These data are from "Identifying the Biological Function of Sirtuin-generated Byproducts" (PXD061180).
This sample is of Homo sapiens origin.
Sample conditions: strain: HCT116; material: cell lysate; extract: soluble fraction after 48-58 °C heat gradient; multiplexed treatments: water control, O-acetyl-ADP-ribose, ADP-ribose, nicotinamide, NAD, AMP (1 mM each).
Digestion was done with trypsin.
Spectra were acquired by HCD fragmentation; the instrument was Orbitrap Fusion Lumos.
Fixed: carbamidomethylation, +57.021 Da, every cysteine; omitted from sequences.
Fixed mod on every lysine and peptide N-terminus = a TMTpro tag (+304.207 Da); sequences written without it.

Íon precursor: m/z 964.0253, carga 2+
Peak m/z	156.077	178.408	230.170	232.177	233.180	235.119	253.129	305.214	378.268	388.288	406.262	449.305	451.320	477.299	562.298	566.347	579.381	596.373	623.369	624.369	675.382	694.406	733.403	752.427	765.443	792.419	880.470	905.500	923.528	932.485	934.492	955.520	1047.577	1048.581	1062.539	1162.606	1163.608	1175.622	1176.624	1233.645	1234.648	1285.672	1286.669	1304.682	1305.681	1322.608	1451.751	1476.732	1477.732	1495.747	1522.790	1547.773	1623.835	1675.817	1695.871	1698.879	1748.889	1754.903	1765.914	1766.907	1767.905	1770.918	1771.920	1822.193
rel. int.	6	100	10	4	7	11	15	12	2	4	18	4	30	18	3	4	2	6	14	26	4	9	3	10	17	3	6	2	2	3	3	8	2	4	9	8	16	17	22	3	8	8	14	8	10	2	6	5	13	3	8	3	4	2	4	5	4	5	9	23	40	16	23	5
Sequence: TAFQE(-18.01)ALDAAGDK 85%
Mods: dehydration on E5
Precursor mass error: +0.9 ppm
Matched intensity: 42%
Cleavages seen: 11 of 12
Protein: Thioredoxin (TXN, P10599)
Residues: 9-21
Species: Homo sapiens
Peak annotations:
  451.320 y1
  624.369 b3
  1176.624 y9+i
  477.299 b2
  406.262 b1
  1175.622 y9
  765.443 y5
  623.369 y3
  1286.669 b10-H2O
  305.214 tag ion
  1305.681 b10+i
  752.427 b4
  694.406 y4
  1162.606 b8
  1285.672 y10-H2O
  955.520 parent-NH3²⁺
  1304.682 b10
  596.373 a3
  880.470 y6
  1476.732 b12
  566.347 y2
  449.305 a2
  1233.645 b9
  934.492 b6
  1047.577 b7
  378.268 a1